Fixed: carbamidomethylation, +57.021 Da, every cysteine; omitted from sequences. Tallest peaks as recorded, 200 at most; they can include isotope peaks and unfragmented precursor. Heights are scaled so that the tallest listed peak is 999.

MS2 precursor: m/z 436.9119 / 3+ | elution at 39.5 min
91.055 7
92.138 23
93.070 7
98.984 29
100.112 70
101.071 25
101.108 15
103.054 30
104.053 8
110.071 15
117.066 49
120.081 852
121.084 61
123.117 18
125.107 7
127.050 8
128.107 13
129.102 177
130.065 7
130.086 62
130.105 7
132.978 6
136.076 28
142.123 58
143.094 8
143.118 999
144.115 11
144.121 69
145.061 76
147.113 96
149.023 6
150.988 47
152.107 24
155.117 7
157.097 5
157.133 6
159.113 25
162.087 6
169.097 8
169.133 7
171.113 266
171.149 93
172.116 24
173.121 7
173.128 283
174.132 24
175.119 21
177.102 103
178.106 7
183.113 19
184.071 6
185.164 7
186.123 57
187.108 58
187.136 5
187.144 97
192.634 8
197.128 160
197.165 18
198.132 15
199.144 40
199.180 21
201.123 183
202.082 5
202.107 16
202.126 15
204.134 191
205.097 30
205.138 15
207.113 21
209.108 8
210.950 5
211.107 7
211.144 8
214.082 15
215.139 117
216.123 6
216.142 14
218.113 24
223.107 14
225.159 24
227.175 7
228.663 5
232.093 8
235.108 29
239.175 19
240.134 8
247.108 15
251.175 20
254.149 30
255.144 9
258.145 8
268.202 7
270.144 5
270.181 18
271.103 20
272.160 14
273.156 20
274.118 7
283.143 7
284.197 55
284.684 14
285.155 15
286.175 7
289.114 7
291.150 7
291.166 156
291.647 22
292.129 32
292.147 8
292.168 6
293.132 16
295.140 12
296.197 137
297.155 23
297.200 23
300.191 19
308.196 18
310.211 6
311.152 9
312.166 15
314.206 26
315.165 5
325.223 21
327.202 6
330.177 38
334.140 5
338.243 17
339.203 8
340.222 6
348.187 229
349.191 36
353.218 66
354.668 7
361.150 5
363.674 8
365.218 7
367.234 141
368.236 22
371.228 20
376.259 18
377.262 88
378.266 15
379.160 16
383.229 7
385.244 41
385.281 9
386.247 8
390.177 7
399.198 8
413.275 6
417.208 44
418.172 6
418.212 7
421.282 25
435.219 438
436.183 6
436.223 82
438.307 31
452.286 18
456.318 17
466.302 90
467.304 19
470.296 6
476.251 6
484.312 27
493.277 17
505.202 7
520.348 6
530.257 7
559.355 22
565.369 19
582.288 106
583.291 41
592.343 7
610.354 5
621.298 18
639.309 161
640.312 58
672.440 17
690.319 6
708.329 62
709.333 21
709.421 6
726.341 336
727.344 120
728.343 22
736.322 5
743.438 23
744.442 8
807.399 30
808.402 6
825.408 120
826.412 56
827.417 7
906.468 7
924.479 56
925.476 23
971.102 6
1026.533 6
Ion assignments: 147.113 (y1 +K); 204.134 (y2 +G); 291.166 (y3 +S); 348.187 (y4 +G); 435.219 (y5 +S); 218.113 (y5^2+); 582.288 (y6 +F); 291.647 (y6^2+); 639.309 (y7 +G); 726.341 (y8 +S); 363.674 (y8^2+); 825.408 (y9 +V); 924.479 (y10 +V); 171.113 (b2 +GI); 284.197 (b3 +L); 385.244 (b4 +T); 484.312 (b5 +V); 129.102 (y1-H2O); 130.086 (y1-NH3); 186.123 (y2-H2O); 187.108 (y2-NH3); 273.156 (y3-H2O); 330.177 (y4-H2O); 417.208 (y5-H2O); 209.108 (y5-H2O^2+); 621.298 (y7-H2O); 311.152 (y7-H2O^2+); 708.329 (y8-H2O); 354.668 (y8-H2O^2+); 807.399 (y9-H2O); 906.468 (y10-H2O); 367.234 (b4-H2O); 466.302 (b5-H2O); 565.369 (b6-H2O); 709.421 (b8-H2O); 143.118 (a2); 456.318 (a5); 117.066 (int SG-CO); 127.050 (int SG-H2O); 145.061 (int SG); 171.149 (int VV-CO); 173.128 (int TV-CO); 177.102 (int GF-CO); 183.113 (int TV-H2O); 184.071 (int GSG-H2O); 187.144 (int LT-CO); 197.128 (int LT-H2O); 199.144 (int VV); 199.180 (int IL-CO); 201.123 (int TV); 202.082 (int GSG); 205.097 (int GF); 207.113 (int FS-CO); 214.082 (int SGS-H2O); 215.139 (int LT); 227.175 (int IL); 232.093 (int SGS); 235.108 (int FS); 274.118 (int SGF-H2O); 286.175 (int VVS); 289.114 (int SGSG); 292.129 (int SGF); 296.197 (int LTV-H2O); 300.191 (int TVV); 314.206 (int LTV); 379.160 (int SGFS); 413.275 (int LTVV); 101.108 (imm. K); 120.081 (imm. F); 121.084 (imm. F isotope); 130.105 (y1-H2O isotope); 144.121 (a2 isotope); 172.116 (b2 isotope); 173.121 (b2 2nd isotope); 174.132 (int TV-CO isotope); 178.106 (int GF-CO isotope); 198.132 (int LT-H2O isotope); 202.126 (int TV isotope); 205.138 (y2 isotope); 216.142 (int LT isotope); 292.147 (y6^2+ isotope); 297.200 (int LTV-H2O isotope); 349.191 (y4 isotope); 368.236 (b4-H2O isotope); 386.247 (b4 isotope); 418.212 (y5-H2O isotope); 436.223 (y5 isotope); 467.304 (b5-H2O isotope); 583.291 (y6 isotope); 640.312 (y7 isotope); 709.333 (y8-H2O isotope); 727.344 (y8 isotope); 728.343 (y8 2nd isotope); 808.402 (y9-H2O isotope); 826.412 (y9 isotope); 827.417 (y9 2nd isotope); 925.476 (y10 isotope)
Candidate sequences:
1. GILTVVSGFSGSGK (very strong)
Mods: none | Elemental formula: C58H97N15O19 | Cleavages seen: 12 of 13 | Measured neutral mass: 1307.714 Da | Residues the ladder does not order: G1-I2

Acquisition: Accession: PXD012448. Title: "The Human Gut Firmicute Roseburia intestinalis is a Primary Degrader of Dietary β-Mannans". The sample material stems from Roseburia intestinalis L1-82. Experimental condition: strain: L1-82; genome: PRJNA30005; medium: YCFA with 0.5% glucose; time: mid-exponential phase. For digestion, trypsin was used. The measurements used Q Exactive as the mass spectrometer and HCD for fragmentation.